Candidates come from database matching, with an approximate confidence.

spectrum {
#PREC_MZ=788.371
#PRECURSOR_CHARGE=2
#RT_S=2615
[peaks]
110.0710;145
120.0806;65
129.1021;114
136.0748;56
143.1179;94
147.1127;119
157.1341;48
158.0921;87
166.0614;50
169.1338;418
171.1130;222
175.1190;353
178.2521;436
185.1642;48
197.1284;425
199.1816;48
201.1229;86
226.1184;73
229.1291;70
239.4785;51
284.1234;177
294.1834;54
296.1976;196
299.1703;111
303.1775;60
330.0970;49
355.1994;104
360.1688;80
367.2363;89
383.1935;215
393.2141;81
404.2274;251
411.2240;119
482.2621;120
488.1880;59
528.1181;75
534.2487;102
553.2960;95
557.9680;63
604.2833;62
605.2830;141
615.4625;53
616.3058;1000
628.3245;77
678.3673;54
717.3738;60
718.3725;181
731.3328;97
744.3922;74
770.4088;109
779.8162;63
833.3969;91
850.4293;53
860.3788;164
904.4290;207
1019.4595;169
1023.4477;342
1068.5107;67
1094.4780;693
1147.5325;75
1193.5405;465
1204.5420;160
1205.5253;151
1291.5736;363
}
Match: ADPVVAYEDPDTQR [99%]
Modified residues: none | Chemical formula: C67H102N18O26 | Monoisotopic mass: 1574.7213 Da | Share of listed intensity explained: 58% | Cleavages seen: 10 of 13 | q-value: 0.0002 | Order not shown by the fragments: A1-P3, P10-D11
Peak assignments: imm. Y at 136.07, internal VA-CO at 143.12, y1-NH3 at 158.09, internal PV-CO at 169.13, internal VA at 171.11, y1 at 175.12, internal PV at 197.13, b3 at 284.12, internal PVV at 296.20, y2 at 303.18, a4 at 355.20, internal PVVA at 367.24, b4 at 383.19, y3 at 404.23, internal DPVV at 411.22, b5 at 482.26, b6 at 553.30, y5 at 616.31, y6 at 731.33, y7 at 860.38, y8 at 1023.45, y9 at 1094.48, y10 at 1193.54

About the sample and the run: Sampled organism(s): Moorella thermoacetica ATCC 39073. The protease here was trypsin. Instrument used: Orbitrap Fusion Lumos. Fragmentation used: HCD.